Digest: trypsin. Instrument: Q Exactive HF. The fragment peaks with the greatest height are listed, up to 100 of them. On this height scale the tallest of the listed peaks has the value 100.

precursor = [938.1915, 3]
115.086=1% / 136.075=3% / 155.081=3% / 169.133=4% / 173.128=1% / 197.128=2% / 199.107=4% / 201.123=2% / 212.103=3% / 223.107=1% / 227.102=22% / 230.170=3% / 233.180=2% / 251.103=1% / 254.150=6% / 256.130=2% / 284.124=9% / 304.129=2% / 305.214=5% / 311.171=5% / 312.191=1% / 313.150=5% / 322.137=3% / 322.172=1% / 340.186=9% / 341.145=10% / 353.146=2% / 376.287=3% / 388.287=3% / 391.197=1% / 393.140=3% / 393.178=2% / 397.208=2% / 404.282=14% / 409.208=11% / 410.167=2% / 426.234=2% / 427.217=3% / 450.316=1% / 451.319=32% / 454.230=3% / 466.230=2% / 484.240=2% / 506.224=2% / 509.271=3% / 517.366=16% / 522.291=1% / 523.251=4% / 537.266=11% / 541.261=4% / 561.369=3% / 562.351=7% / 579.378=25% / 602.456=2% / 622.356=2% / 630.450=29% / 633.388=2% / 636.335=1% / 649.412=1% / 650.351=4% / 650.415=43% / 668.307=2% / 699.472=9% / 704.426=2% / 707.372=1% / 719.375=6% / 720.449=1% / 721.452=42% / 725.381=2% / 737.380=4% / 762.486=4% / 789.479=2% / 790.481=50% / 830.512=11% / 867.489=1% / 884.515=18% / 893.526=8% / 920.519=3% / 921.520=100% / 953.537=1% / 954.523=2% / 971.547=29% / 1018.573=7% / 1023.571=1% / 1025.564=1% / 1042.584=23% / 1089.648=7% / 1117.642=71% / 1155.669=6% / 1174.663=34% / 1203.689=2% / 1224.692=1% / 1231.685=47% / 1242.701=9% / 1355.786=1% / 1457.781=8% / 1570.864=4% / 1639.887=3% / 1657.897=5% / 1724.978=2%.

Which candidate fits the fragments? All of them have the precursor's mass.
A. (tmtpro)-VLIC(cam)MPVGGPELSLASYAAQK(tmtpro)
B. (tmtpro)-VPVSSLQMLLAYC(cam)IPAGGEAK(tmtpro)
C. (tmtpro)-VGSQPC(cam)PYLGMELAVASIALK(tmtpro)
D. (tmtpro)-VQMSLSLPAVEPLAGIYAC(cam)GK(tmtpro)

It's A: (tmtpro)-VLIC(cam)MPVGGPELSLASYAAQK(tmtpro).

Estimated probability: 0.99
Fragment ions: 136.075 is immonium Y; 155.081 is int(GP); 169.133 is int(PV-CO); 173.128 is int(LS-CO); 197.128 is int(PV); 199.107 is int(PE-CO); 201.123 is int(LS); 212.103 is int(GGP); 223.107 is int(SY-CO); 227.102 is int(PE); 251.103 is int(SY); 254.150 is int(PVG); 284.124 is int(GPE); 304.129 is int(ASY-H2O); 305.214 is tag ion; 311.171 is int(PVGG); 322.137 is int(ASY); 340.186 is int(PEL); 341.145 is int(GGPE); 376.287 is a1; 393.178 is int(ASYA); 397.208 is int(GPEL); 404.282 is b1; 427.217 is int(PELS); 451.319 is y1; 517.366 is b2; 537.266 is int(PVGGPE); 561.369 is y2-H2O; 562.351 is y2-NH3; 579.378 is y2; 602.456 is a3; 630.450 is b3; 633.388 is y3-NH3; 650.415 is y3; 704.426 is y4-NH3; 721.452 is y4; 762.486 is a4; 790.481 is b4; 867.489 is y5-NH3; 884.515 is y5; 893.526 is a5; 921.520 is b5; 953.537 is y6-H2O; 954.523 is y6-NH3; 971.547 is y6; 1018.573 is b6; 1025.564 is y7-NH3; 1042.584 is y7; 1089.648 is a7; 1117.642 is b7; 1155.669 is y8; 1174.663 is b8; 1203.689 is a9; 1224.692 is y9-H2O; 1231.685 is b9; 1242.701 is y9; 1355.786 is y10; 1457.781 is b11; 1570.864 is b12; 1639.887 is b13-H2O; 1657.897 is b13